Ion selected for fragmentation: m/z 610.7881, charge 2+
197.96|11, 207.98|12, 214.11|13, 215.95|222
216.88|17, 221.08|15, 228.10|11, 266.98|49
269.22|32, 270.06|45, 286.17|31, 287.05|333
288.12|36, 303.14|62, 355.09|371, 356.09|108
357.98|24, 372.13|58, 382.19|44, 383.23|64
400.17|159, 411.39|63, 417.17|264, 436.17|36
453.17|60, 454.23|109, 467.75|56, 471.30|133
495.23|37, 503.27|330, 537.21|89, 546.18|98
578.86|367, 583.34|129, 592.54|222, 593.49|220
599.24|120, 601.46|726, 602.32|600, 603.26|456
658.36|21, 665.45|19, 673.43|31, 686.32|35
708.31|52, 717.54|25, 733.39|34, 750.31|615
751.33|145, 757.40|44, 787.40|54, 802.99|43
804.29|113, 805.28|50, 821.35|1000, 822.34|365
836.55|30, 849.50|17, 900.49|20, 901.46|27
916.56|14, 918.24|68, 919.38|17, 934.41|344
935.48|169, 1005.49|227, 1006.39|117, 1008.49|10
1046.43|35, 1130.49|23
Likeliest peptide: TNALAM[Oxidation]GENQR 99%
PTMs: oxidation on M6
Molecular formula: C47H81N17O19S
Calculated mass: 1219.5615 Da
Mass error: +0.1 ppm
Backbone bonds with an ion: 9 of 10
Species: Homo sapiens
Order not shown by the fragments: T1-N2
Ions assigned: 215.95 = b2, 269.22 = b3-H2O, 270.06 = b3-NH3, 286.17 = y2-NH3, 287.05 = b3, 303.14 = y2, 372.13 = a4, 382.19 = b4-H2O, 383.23 = b4-NH3, 400.17 = b4, 411.39 = y7++, 417.17 = y3, 453.17 = b5-H2O, 454.23 = b5-NH3, 467.75 = y8++, 471.30 = b5, 503.27 = y9++, 546.18 = y4, 601.46 = parent-H2O++, 603.26 = y5, 658.36 = b7-NH3, 750.31 = y6, 751.33 = y6 isotope, 787.40 = b8-NH3, 804.29 = b8, 805.28 = b8 isotope, 821.35 = y7, 822.34 = y7 isotope, 900.49 = b9-H2O, 901.46 = b9-NH3, 918.24 = b9, 919.38 = b9 isotope, 934.41 = y8, 935.48 = y8 isotope, 1005.49 = y9, 1006.39 = y9 isotope, 1046.43 = b10

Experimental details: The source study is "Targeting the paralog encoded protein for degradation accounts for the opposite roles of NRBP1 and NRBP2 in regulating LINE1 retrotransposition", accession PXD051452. Species of origin: Homo sapiens. CHAPS lysis, anti-NRBP1/2 or IgG immunoprecipitation on Protein G Dynabeads, 4–12% Bis-Tris gel, in-gel trypsin digestion; nanoLC C18 on LTQ Orbitrap XL (TOP5) or Orbitrap Elite (TOP25), data-dependent acquisition. Recorded for this sample: strain: MCF-7; material: cells; extract: immunoprecipitate, in-gel trypsin digest. Digestion protease: trypsin. Fragment masses are of low resolution, good to about 0.5 m/z.